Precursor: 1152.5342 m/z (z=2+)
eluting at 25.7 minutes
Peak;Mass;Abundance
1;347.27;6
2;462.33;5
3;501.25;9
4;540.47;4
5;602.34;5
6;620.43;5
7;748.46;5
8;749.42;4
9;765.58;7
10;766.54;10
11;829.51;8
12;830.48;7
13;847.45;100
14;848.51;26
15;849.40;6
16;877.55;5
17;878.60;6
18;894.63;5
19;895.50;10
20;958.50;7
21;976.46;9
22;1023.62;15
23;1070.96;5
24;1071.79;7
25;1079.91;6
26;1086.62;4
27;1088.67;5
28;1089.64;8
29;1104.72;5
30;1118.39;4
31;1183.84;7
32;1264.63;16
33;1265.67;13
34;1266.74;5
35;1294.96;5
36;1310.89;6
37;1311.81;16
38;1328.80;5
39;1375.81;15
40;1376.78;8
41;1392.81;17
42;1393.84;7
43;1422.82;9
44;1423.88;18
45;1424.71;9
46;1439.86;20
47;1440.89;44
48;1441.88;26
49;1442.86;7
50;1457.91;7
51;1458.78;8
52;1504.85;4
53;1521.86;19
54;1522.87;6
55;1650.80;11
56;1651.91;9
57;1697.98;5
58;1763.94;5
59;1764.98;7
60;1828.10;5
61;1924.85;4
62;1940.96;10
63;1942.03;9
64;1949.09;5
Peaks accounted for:
- 347.27: y3 +TVK
- 462.33: y4 +D
- 847.45: y7 +PC(+57.02)Q
- 976.46: y8 +E
- 1104.72: y9 +Q
- 1264.63: y10 +C(+57.02)
- 1392.81: y11 +Q
- 1521.86: y12 +E
- 1650.80: y13 +E
- 1763.94: y14 +L
- 1949.09: y16 +GQ
- 1088.67: y18^2+ +KV
- 1328.80: b11
- 1457.91: b12 +E
- 829.51: y7-H2O
- 958.50: y8-H2O
- 1086.62: y9-H2O
- 1375.81: y11-NH3
- 1504.85: y12-NH3
- 765.58: b7-H2O
- 766.54: b7-NH3
- 894.63: b8-H2O
- 895.50: b8-NH3
- 1023.62: b9-NH3
- 1183.84: b10-NH3
- 1310.89: b11-H2O
- 1311.81: b11-NH3
- 1439.86: b12-H2O
- 1440.89: b12-NH3
- 1697.98: b14-NH3
- 1940.96: b16-NH3
- 848.51: y7 isotope
- 1265.67: y10 isotope
- 1376.78: y11-NH3 isotope
- 1393.84: y11 isotope
- 1441.88: b12-NH3 isotope
- 1458.78: b12 isotope
- 1522.87: y12 isotope
- 1651.91: y13 isotope
- 1942.03: b16-NH3 isotope
Candidates: {"QKVGQLEEQC(+57.02)QEPC(+57.02)QDTVK": "99%"}
Modifications: carbamidomethylation on C10 and carbamidomethylation on C14
Theoretical neutral mass: 2303.0522 Da
Mass error: +0.7 ppm
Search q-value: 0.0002
Observed mass: 2303.054 Da
Order taken from the database: K2-V3, G4-Q5, P13-Q15, T17-K19

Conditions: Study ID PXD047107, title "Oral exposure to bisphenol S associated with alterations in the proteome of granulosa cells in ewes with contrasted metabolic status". The sample under study is from Ovis aries. Granulosa cells lysed in SDS buffer; 50 µg protein run on SDS-PAGE, cut into 4 strips, in-gel reduced, alkylated, trypsin digested, C18 cleaned; nanoLC (C18, 90 min gradient) on LTQ Orbitrap Velos Pro, positive DDA top-20 CID. The sample: strain: Ile-de-France; material: granulosa cells from preovulatory follicles; fraction: gel band 1. The protease used was trypsin. Instrument = LTQ Orbitrap Velos. Fragment tolerance: 0.5 m/z.